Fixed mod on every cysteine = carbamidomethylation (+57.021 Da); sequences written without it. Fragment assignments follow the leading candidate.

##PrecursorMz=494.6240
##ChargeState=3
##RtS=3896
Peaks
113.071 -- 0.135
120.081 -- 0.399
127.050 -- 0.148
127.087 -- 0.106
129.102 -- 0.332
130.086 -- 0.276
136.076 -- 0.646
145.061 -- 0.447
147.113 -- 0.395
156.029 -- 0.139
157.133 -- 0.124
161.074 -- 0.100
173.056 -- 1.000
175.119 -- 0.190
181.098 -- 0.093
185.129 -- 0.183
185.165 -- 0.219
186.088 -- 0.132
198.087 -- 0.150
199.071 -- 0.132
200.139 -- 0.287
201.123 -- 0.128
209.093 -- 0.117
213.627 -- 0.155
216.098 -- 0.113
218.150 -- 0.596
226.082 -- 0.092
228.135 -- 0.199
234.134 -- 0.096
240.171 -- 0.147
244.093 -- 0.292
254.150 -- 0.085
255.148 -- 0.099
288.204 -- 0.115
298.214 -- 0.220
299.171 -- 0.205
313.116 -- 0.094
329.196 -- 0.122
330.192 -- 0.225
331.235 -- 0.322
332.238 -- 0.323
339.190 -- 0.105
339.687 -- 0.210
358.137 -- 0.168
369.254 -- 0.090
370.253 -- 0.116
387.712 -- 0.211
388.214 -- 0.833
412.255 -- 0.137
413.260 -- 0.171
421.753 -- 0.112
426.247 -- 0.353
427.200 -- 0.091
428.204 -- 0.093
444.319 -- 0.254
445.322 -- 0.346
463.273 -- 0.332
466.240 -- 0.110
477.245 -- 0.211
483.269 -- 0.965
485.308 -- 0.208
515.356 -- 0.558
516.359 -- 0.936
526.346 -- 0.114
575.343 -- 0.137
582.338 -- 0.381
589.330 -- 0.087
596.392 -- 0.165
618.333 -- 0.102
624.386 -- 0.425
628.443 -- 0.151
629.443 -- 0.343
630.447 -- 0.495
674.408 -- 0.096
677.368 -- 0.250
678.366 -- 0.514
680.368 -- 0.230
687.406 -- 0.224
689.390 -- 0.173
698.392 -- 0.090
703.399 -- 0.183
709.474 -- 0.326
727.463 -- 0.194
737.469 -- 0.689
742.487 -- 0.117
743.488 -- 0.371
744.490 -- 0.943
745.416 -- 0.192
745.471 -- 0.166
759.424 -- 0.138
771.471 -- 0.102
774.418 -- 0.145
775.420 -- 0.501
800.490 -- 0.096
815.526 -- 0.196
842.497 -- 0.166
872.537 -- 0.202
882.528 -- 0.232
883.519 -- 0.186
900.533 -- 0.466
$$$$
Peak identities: 136.076 (Imm-Y), 175.119 (y1), 185.165 (a2), 213.627 (y4(2+)), 254.150 (int. VGP), 255.148 (y2-17), 329.196 (y3), 426.247 (y4), 466.240 (y5-17), 483.269 (y5), 582.338 (y6), 596.392 (a6), 624.386 (b6), 709.474 (a7), 737.469 (b7), 872.537 (a8), 882.528 (b8-18), 900.533 (b8)
Suggested sequence: LVRPSAIYVGPGPR (99%)
Molecular formula: C68H112N20O17
Calculated monoisotopic mass: 1480.8514 Da
Mass error: -0.9 ppm
Bond coverage: 7 of 13
Protein's organism: Mycobacterium tuberculosis
Neutral mass: 1480.850 Da
Order taken from the database: L1-A6, G12-P13
Likely co-fragmented peptide: DGANIALIAK, charge 2, m/z 493.29; its peaks: 147.113 (y1), 173.056 (b2), 218.150 (y2), 244.093 (b3), 331.235 (y3), 358.137 (b4), 444.319 (y4), 515.356 (y5), 628.443 (y6), 742.487 (y7)

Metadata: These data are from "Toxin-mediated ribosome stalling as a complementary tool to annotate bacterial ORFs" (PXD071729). organism=Mycobacterium tuberculosis H37Rv. Digested with trypsin. The experiment used Orbitrap Eclipse as its mass spectrometer.